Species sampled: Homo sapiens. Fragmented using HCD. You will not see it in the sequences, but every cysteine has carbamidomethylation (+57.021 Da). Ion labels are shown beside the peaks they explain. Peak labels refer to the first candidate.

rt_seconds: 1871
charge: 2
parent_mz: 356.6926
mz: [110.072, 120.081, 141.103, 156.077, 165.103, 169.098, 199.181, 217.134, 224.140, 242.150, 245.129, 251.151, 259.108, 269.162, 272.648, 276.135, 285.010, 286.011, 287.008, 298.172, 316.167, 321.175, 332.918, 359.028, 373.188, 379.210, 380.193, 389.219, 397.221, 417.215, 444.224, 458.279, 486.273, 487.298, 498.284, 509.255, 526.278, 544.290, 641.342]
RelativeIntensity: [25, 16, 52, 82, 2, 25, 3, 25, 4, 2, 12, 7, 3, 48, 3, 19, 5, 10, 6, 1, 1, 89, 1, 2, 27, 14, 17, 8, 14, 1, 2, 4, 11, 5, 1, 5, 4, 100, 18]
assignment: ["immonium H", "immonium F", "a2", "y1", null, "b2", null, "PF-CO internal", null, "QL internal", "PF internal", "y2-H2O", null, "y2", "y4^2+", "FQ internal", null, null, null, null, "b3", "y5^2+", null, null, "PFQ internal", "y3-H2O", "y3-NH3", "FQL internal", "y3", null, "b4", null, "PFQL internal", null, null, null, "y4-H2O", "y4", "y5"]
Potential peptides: {"APFQLH": "98%"}
Mods: none
Share of listed intensity explained: 92%